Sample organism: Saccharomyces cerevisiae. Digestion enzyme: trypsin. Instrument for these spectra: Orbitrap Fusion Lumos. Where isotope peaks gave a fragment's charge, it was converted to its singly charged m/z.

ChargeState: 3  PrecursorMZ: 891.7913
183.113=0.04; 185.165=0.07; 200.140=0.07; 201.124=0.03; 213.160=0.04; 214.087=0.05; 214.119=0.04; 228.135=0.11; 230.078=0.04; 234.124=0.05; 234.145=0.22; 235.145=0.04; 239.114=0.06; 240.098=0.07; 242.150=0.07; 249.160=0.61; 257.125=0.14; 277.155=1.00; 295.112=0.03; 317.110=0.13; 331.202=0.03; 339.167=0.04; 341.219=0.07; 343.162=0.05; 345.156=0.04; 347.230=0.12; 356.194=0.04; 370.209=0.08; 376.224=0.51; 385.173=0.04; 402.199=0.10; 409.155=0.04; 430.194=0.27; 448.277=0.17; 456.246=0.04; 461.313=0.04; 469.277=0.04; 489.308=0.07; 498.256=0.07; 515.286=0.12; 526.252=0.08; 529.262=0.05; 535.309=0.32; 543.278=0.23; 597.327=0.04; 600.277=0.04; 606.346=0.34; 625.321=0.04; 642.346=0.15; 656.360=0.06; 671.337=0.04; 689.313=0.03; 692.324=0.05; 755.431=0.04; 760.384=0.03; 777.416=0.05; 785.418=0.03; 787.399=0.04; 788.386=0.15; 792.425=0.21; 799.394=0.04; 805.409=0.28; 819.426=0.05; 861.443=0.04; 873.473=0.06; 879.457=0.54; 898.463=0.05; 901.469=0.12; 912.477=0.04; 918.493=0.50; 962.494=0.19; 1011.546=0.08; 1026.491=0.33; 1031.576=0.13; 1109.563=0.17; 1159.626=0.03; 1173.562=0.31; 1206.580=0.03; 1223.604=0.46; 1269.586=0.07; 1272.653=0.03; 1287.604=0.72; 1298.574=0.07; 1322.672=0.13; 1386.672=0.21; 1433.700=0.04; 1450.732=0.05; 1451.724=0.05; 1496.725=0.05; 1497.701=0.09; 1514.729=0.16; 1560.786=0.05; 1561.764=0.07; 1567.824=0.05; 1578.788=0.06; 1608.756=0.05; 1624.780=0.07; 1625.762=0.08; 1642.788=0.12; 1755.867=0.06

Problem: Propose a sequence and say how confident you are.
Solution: LYVISDNIIQQVNFM(ox)SWASTLSK
Probability correct: 0.99

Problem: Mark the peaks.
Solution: 183.113 (int IS-H2O) | 185.165 (int VI-CO) | 200.140 (int NI-CO) | 201.124 (int IS) | 213.160 (int VI) | 214.119 (int VN) | 228.135 (int NI) | 230.078 (int DN) | 234.145 (y_2) | 242.150 (int IQ) | 249.160 (a_2) | 257.125 (int QQ) | 277.155 (b_2) | 295.112 (int FM(ox)) | 317.110 (int SDN) | 341.219 (int NII) | 343.162 (int DNI) | 345.156 (int SWA) | 347.230 (y_3) | 356.194 (int QQV) | 370.209 (int IQQ) | 376.224 (b_3) | 409.155 (int NFM(ox)) | 430.194 (int ISDN) | 448.277 (y_4) | 456.246 (int DNII) | 461.313 (a_4) | 469.277 (int NIIQ) | 489.308 (b_4) | 535.309 (y_5) | 606.346 (y_6) | 777.416 (a_7) | 787.399 (b_7-H2O) | 788.386 (b_7-NH3) | 792.425 (y_7) | 805.409 (b_7) | 861.443 (y_8-H2O) | 879.457 (y_8) | 901.469 (b_8-NH3) | 918.493 (b_8) | 962.494 (y_9-CH4SO) | 1026.491 (y_9) | 1031.576 (b_9) | 1109.563 (y_10-CH4SO) | 1159.626 (b_10) | 1173.562 (y_10) | 1223.604 (y_11-CH4SO) | 1269.586 (y_11-H2O) | 1287.604 (y_11) | 1322.672 (y_12-CH4SO) | 1386.672 (y_12) | 1450.732 (y_13-CH4SO) | 1451.724 (y_13-CH4SO isotope) | 1496.725 (y_13-H2O) | 1497.701 (y_13-NH3) | 1514.729 (y_13) | 1578.788 (y_14-CH4SO) | 1624.780 (y_14-H2O) | 1625.762 (y_14-NH3) | 1642.788 (y_14) | 1755.867 (y_15)

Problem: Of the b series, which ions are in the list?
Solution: b2, b3, b4, b7, b8, b9 and b10.